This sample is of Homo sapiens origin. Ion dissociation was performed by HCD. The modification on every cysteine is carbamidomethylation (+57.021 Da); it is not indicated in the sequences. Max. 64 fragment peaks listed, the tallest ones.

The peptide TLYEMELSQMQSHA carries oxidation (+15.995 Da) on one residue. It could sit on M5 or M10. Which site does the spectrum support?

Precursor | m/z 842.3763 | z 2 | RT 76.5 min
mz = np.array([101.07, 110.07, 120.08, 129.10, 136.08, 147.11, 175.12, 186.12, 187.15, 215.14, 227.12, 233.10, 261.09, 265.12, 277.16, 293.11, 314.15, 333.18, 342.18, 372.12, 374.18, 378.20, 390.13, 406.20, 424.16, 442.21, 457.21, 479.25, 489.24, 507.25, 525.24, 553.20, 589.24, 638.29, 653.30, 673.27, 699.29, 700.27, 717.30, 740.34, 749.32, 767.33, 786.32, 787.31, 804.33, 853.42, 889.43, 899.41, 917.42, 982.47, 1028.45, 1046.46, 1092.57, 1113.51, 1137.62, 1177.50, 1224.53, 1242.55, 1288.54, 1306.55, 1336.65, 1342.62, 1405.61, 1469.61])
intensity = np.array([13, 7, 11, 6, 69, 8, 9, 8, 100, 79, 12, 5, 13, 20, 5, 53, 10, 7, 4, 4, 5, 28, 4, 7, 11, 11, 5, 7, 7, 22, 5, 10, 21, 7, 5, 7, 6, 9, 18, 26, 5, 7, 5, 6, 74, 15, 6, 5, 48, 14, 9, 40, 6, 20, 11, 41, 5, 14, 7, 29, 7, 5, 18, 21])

The ion evidence from y7 at 804.33, y8 at 917.42 and y9 at 1046.46 matches a modified M10 and not a modification on M5. So it is M10: TLYEMELSQM[Oxidation]QSHA.

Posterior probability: 99%
Assigned peaks:
ion	m/z
immonium Q	101.07
immonium H	110.07
immonium Y	136.08
a2	187.15
b2	215.14
y2	227.12
internal EM-28	233.10
internal EM	261.09
internal YE-28	265.12
internal LY	277.16
internal YE	293.11
y3	314.15
internal EME-18	372.12
internal MEL	374.18
b3	378.20
internal EME	390.13
internal LYE	406.20
internal YEM	424.16
y4	442.21
a4	479.25
b4-18	489.24
b4	507.25
y5-64	525.24
internal YEME	553.20
y5	589.24
b5	638.29
y6-64	653.30
y6-18	699.29
y6-17	700.27
y6	717.30
y7-64	740.34
b6-18	749.32
b6	767.33
y7-18	786.32
y7-17	787.31
y7	804.33
y8-64	853.42
y8-18	899.41
y8	917.42
y9-64	982.47
y9-18	1028.45
y9	1046.46
y10-64	1113.51
y10	1177.50
b10-18	1224.53
b10	1242.55
y11-18	1288.54
y11	1306.55
y12-64	1405.61
y12	1469.61